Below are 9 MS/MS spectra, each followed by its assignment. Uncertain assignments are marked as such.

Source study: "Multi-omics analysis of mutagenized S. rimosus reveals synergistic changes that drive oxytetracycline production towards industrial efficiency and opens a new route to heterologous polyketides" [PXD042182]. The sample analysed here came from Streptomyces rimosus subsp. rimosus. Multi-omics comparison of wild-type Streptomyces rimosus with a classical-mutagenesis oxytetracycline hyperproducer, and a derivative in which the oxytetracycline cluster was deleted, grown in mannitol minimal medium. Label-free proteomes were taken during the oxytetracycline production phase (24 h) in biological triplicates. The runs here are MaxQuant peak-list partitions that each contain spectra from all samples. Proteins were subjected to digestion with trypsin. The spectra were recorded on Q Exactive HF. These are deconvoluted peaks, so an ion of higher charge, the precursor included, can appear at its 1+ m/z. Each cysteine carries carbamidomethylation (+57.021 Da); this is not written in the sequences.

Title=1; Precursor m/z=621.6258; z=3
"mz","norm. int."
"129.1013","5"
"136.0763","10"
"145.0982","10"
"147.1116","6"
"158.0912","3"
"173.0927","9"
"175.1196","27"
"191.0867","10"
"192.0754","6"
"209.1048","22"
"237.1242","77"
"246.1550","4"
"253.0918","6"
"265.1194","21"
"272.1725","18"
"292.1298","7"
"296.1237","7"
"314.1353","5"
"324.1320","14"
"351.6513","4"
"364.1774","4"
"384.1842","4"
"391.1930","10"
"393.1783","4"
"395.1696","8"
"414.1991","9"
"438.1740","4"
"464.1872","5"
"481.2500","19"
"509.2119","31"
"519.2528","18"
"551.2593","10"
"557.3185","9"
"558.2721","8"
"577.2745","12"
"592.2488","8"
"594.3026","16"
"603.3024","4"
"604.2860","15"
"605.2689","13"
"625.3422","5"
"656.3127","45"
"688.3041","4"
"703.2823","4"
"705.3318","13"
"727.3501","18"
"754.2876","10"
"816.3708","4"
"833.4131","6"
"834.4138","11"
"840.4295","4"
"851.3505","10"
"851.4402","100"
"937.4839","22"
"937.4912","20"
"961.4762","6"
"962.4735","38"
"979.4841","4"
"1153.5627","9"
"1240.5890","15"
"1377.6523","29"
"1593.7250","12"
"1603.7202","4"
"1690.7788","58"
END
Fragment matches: a2 at 145.0982, y1-NH3 at 158.0912, b2 at 173.0927, y1 at 175.1196, y2 at 246.1550, y15 at 1690.7788
Proposed sequence: ATSSEIQVDGEEIEEAR
Certainty: 50%
Could also be: something unlisted - 50%

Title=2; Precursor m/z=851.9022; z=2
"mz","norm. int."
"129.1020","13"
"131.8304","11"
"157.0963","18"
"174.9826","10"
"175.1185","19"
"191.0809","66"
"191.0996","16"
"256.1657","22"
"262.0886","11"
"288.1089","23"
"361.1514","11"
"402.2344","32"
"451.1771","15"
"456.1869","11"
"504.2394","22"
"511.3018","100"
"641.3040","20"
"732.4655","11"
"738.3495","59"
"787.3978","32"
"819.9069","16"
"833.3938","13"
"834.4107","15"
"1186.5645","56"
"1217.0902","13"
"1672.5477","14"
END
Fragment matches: a2 at 129.1020, b2 at 157.0963, b3 at 256.1657, internal-VM[Oxidation]N at 361.1514, y6 at 504.2394, y7 at 641.3040, y8 at 738.3495, prec-CH4SO++ at 819.9069, y12 at 1186.5645
Proposed sequence: GVVM[Oxidation]NPVDHPHGGGEGK
Certainty: 90%
Could also be: none close
PTMs: oxidation on M4; Elemental formula: C71H111N23O24S; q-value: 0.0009

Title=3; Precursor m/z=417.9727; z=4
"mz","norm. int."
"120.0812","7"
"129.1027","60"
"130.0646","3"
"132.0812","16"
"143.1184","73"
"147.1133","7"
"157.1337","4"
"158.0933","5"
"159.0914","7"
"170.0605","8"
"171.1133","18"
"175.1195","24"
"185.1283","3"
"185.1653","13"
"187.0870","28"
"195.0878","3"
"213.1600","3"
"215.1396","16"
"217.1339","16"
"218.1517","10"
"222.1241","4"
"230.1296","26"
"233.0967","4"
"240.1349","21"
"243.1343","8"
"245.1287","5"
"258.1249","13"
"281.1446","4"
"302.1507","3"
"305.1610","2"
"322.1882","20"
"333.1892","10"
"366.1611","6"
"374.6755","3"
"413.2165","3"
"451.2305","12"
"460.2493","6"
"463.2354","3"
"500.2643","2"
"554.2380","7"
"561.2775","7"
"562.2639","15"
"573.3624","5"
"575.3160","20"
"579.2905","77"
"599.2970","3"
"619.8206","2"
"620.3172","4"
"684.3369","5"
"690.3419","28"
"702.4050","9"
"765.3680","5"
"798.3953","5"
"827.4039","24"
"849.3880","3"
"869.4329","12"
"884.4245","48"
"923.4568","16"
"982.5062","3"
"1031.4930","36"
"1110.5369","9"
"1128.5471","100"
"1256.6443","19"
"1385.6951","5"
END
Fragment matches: imm(F) at 120.0812, a2 at 143.1184, y1-NH3 at 158.0933, b2 at 171.1133, y1 at 175.1195, internal-VI-CO at 185.1653, internal-GH at 195.0878, internal-VI at 213.1600, internal-IE-CO at 215.1396, internal-PF-CO at 217.1339, internal-IE at 243.1343, internal-PF at 245.1287, internal-PFG at 302.1507, y3 at 333.1892, y13+++ at 500.2643, internal-PFGHD at 554.2380, y5 at 575.3160, y11-H2O++ at 619.8206, y11-NH3++ at 620.3172, y12-H2O++ at 684.3369, y6 at 690.3419, y7 at 827.4039, y8 at 884.4245, y9 at 1031.4930, y10-H2O at 1110.5369, y10 at 1128.5471, y11 at 1256.6443, y12 at 1385.6951
Proposed sequence: AVIEKPFGHDLESAR
Certainty: 99%
Could also be: none close
PTMs: none; Elemental formula: C74H117N21O23; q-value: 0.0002

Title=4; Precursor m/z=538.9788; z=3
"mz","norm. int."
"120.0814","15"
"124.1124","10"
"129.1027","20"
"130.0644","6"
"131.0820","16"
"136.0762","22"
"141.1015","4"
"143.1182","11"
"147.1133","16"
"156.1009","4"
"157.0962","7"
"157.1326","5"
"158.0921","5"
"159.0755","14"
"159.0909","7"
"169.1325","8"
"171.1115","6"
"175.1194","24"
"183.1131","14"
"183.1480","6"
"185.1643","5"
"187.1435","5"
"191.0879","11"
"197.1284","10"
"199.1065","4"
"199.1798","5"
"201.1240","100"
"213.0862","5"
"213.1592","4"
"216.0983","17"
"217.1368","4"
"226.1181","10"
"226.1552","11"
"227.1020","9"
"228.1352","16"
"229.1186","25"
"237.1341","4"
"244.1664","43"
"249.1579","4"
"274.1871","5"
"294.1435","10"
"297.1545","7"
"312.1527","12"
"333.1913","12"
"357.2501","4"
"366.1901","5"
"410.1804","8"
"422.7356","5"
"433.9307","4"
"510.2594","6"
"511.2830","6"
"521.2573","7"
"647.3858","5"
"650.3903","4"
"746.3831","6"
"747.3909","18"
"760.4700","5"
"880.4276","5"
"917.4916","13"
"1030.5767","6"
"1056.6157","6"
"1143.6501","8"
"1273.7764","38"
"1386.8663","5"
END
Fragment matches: y1-H2O at 129.1027, y1 at 147.1133, a2 at 201.1240, y2-H2O at 226.1552, b2 at 229.1186, y2 at 244.1664, internal-PQA at 297.1545, y3 at 357.2501, y12+++ at 433.9307, internal-PTHVLV at 647.3858, y12++ at 650.3903
Proposed sequence: DISPQAPTHVLVIPK
Certainty: 90%
Could also be: none close
PTMs: none; Elemental formula: C74H123N19O21; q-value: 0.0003

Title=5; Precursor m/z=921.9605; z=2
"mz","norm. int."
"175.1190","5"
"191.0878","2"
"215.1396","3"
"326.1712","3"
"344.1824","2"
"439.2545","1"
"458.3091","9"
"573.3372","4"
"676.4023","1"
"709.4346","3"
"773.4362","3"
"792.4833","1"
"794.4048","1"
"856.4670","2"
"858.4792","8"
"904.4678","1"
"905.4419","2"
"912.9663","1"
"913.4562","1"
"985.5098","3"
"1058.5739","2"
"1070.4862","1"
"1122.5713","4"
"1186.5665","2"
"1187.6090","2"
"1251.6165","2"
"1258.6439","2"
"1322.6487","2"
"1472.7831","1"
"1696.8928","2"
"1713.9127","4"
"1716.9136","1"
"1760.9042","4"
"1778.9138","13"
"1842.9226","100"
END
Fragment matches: y1 at 175.1190, a2 at 215.1396, b3-H2O at 326.1712, b3 at 344.1824, b4-H2O at 439.2545, y7-CH4SO at 709.4346, y7 at 773.4362, b7 at 794.4048, y8-CH4SO at 856.4670, b8-H2O at 905.4419, y9-CH4SO at 985.5098, b9 at 1070.4862, y10-CH4SO at 1122.5713, y10 at 1186.5665, y11-CH4SO at 1251.6165, y12-CH4SO at 1322.6487, prec at 1842.9226
Proposed sequence: EITLAEHEM[Oxidation]PGLM[Oxidation]AIR
Certainty: 90%
Could also be: none close
PTMs: oxidation on M9 and oxidation on M13; Elemental formula: C78H131N21O26S2; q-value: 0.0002

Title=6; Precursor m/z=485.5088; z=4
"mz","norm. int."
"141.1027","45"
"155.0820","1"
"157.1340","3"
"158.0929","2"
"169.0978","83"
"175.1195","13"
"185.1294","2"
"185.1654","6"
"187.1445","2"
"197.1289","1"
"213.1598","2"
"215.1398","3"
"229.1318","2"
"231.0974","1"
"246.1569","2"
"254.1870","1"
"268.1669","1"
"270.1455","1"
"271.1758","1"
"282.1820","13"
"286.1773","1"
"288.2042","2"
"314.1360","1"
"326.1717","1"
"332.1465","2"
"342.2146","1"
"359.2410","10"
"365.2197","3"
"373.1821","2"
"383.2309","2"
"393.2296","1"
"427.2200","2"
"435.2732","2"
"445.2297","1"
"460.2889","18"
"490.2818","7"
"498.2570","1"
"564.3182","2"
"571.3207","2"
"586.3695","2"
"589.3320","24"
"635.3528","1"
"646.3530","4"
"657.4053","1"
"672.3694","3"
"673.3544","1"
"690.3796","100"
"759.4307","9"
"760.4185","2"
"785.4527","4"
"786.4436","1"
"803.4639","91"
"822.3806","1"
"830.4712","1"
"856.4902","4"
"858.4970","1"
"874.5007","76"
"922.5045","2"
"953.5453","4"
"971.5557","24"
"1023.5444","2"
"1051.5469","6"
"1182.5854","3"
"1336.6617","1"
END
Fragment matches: y1-NH3 at 158.0929, y1 at 175.1195, y2-NH3 at 271.1758, y2 at 288.2042, y3-NH3 at 342.2146, y3 at 359.2410, b7++ at 393.2296, b11+++ at 427.2200, y4 at 490.2818, b8 at 922.5045, a9 at 1023.5444, b9 at 1051.5469, b10 at 1182.5854, b12 at 1336.6617
Proposed sequence: KEITLAEHEMPGLMAIR
Certainty: 90%
Could also be: none close
PTMs: none; Elemental formula: C84H143N23O25S2; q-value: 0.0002

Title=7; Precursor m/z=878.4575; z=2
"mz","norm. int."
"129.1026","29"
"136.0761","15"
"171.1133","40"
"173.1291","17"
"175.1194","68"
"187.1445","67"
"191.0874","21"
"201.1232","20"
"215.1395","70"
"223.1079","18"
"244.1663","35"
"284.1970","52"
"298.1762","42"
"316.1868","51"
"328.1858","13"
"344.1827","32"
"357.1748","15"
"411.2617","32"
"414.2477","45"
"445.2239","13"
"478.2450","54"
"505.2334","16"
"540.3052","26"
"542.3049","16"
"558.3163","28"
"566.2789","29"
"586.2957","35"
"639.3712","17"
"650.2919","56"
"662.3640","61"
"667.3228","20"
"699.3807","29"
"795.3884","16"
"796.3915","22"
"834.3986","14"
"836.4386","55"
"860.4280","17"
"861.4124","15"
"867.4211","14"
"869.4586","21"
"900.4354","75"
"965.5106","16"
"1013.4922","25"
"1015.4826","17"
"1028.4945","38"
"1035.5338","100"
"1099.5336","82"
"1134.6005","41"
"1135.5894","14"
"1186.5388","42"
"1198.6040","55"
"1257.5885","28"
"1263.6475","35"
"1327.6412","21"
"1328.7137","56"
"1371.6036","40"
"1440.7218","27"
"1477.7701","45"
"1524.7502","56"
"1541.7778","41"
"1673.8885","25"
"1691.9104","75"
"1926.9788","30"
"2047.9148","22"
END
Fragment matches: internal-VA at 171.1133, y1 at 175.1194, a2 at 187.1445, b2 at 215.1395, b3-H2O at 298.1762, b3 at 316.1868, internal-TLE at 344.1827, b4-H2O at 411.2617, y4-CH4SO at 414.2477, y4 at 478.2450, b5-H2O at 540.3052, b5 at 558.3163, y6-CH4SO at 586.2957, b6-H2O at 639.3712, y6 at 650.2919, y7-CH4SO at 699.3807, y8-CH4SO at 836.4386, prec-H2O++ at 869.4586, y8 at 900.4354, y9 at 1028.4945, y10-CH4SO at 1035.5338, y10 at 1099.5336, y11-CH4SO at 1134.6005, y11 at 1198.6040, y12-CH4SO at 1263.6475, y12 at 1327.6412, y13 at 1440.7218, y14-CH4SO at 1477.7701, y14-NH3 at 1524.7502, y14 at 1541.7778
Proposed sequence: TLTLEVAQHLGDGM[Oxidation]VR
Certainty: 99%
Could also be: none close
PTMs: oxidation on M14; Elemental formula: C74H126N22O25S; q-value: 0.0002

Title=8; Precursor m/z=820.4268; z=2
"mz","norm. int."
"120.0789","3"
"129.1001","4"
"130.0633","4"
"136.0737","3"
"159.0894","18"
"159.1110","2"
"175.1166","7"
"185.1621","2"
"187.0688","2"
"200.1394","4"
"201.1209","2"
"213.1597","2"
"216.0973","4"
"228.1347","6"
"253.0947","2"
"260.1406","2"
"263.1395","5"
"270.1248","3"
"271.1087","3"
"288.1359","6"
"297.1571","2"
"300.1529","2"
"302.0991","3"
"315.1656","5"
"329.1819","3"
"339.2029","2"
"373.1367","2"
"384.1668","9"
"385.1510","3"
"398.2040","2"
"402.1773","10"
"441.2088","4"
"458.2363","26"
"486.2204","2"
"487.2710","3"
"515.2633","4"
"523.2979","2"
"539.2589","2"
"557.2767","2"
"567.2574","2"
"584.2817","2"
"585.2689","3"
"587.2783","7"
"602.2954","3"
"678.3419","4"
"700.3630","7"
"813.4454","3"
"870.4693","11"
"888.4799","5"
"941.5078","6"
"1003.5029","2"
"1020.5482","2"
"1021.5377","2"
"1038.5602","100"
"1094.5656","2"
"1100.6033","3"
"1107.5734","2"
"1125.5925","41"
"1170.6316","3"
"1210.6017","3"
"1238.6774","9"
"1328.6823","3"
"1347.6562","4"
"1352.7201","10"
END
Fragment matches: imm(W) at 159.0894, y1 at 175.1166, internal-NL-CO at 200.1394, internal-TN at 216.0973, internal-NL at 228.1347, a2 at 260.1406, b2-H2O at 270.1248, b2 at 288.1359, internal-NLS-H2O at 297.1571, internal-NLS at 315.1656, internal-TNL at 329.1819, internal-PAGL at 339.2029, b3-H2O at 384.1668, b3-NH3 at 385.1510, b3 at 402.1773, y4-NH3 at 441.2088, y4 at 458.2363, a4 at 487.2710, b4 at 515.2633, b5-H2O at 584.2817, b5-NH3 at 585.2689, y5 at 587.2783, b5 at 602.2954, y6 at 700.3630, y7 at 813.4454, y8 at 870.4693, y9 at 941.5078, y10-H2O at 1020.5482, y10-NH3 at 1021.5377, y10 at 1038.5602, y11-H2O at 1107.5734, y11 at 1125.5925, y12 at 1238.6774, y13 at 1352.7201
Proposed sequence: WTNLSPAGLIEPGER
Certainty: 99%
Could also be: none close
PTMs: none; Elemental formula: C73H114N20O23; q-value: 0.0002

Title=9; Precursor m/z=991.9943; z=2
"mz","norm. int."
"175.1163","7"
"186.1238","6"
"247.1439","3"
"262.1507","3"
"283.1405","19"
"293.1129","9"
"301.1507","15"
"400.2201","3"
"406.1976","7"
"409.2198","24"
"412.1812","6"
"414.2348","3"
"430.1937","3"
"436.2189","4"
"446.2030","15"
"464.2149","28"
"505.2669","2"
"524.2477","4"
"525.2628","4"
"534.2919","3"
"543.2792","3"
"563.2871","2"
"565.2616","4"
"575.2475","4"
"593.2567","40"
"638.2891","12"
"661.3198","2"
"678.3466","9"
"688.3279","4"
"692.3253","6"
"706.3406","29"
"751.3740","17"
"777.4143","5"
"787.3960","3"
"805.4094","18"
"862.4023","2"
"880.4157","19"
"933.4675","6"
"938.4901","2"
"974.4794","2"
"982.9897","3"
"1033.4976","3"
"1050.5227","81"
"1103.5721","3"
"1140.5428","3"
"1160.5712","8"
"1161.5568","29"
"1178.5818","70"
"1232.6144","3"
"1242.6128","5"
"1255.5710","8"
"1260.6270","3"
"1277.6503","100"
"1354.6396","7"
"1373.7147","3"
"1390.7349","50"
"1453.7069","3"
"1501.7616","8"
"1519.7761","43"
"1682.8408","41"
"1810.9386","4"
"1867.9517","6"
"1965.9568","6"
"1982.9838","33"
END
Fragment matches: y1 at 175.1163, internal-GK at 186.1238, y2 at 262.1507, b3-H2O at 283.1405, internal-YE at 293.1129, b3 at 301.1507, internal-YEI at 406.1976, y3 at 409.2198, a4 at 436.2189, b4-H2O at 446.2030, b4 at 464.2149, internal-YEIV at 505.2669, y4 at 524.2477, internal-KYEI at 534.2919, a5 at 565.2616, b5-H2O at 575.2475, b5 at 593.2567, y5 at 638.2891, a6 at 678.3466, b6-H2O at 688.3279, b6 at 706.3406, y6 at 751.3740, a7 at 777.4143, b7-H2O at 787.3960, b7 at 805.4094, y7-H2O at 862.4023, y7 at 880.4157, b8 at 933.4675, prec-H2O++ at 982.9897, y9-NH3 at 1033.4976, y9 at 1050.5227, b10 at 1103.5721, y10-H2O at 1160.5712, y10-NH3 at 1161.5568, y10 at 1178.5818, b11 at 1232.6144, y11-NH3 at 1260.6270, y11 at 1277.6503, y12-NH3 at 1373.7147, y12 at 1390.7349, y13-H2O at 1501.7616, y13 at 1519.7761, y14 at 1682.8408, y15 at 1810.9386, y16 at 1867.9517, prec at 1982.9838
Proposed sequence: DGKYEIVQGLEINDFSR
Certainty: 99%
Could also be: none close
PTMs: none; Elemental formula: C87H135N23O30; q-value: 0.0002